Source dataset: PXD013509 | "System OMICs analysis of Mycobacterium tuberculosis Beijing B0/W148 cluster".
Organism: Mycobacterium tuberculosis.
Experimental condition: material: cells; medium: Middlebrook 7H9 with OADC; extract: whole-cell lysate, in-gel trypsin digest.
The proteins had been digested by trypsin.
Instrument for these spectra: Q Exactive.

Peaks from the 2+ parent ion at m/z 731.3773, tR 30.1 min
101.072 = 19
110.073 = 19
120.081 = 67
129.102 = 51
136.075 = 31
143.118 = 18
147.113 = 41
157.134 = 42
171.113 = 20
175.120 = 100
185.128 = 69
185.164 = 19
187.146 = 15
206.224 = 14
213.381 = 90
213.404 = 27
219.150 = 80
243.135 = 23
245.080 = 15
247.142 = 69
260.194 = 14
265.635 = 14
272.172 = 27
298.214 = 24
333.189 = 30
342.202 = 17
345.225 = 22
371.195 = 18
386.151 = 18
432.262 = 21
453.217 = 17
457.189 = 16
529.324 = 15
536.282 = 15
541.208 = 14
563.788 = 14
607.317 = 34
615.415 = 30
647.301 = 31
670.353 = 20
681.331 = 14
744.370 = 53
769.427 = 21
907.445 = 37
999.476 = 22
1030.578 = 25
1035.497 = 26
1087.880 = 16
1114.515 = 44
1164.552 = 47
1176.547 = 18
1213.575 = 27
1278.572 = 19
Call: ALIEQYHAYTPR [secure]
Formula: C67H100N18O19 | Theoretical neutral mass: 1460.7412 Da | Precursor mass error: -0.8 ppm | Matched intensity: 35% | Bond coverage: 9 of 11 | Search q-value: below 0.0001 | Order taken from the database: A1-L2, Y9-T10
Annotation: imm Q (101.072), imm H (110.073), imm Y (136.075), a2 (157.134), y1 (175.120), b2 (185.128), y2 (272.172), b3 (298.214), internal-IEQ (371.195), y4 (536.282), y5 (607.317), y6 (744.370), y7 (907.445), y8 (1035.497), y9 (1164.552)